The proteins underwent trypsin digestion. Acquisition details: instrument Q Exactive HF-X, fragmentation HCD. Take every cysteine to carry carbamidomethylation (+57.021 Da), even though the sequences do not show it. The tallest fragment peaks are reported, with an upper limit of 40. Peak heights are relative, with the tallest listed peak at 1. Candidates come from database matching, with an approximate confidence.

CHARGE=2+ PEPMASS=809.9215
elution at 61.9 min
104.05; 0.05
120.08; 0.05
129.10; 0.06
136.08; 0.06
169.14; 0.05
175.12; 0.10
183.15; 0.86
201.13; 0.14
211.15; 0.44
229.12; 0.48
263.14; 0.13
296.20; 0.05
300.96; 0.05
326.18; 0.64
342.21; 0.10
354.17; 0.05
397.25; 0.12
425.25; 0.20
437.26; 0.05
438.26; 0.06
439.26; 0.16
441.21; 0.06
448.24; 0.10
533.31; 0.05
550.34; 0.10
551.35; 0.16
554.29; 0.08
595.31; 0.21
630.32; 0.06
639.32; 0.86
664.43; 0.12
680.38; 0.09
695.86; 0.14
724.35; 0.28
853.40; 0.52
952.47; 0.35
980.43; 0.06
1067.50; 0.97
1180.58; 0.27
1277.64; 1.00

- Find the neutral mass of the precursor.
  Neutral mass = 2 × (m/z − 1.00728) = 1617.828 Da.

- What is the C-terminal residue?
  That is arginine (R).

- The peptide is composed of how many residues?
  Residue count: 13.

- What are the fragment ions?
  120.08 = immonium F | 175.12 = y1 | 183.15 = int(IP-CO) | 201.13 = a2 | 211.15 = int(IP) | 229.12 = b2 | 326.18 = int(DIP) | 342.21 = b3 | 425.25 = int(PIDV) | 439.26 = b4 | 448.24 = y3 | 554.29 = int(PIDVE) | 595.31 = y4 | 630.32 = y10-H2O 2+ | 639.32 = y10 2+ | 695.86 = y11 2+ | 724.35 = y5 | 853.40 = y6 | 952.47 = y7 | 1067.50 = y8 | 1180.58 = y9 | 1277.64 = y10

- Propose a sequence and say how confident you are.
  LDIPIDVEEFCLR (almost certain)

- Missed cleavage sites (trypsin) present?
  Missed cleavages: none.

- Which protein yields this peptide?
  Aminotransferase (CKN69_07635, A0A7Z8CYZ9, Carnobacterium divergens), residues 313 to 325 (shared; other genes: 1).

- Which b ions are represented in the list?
  b2, b3 and b4.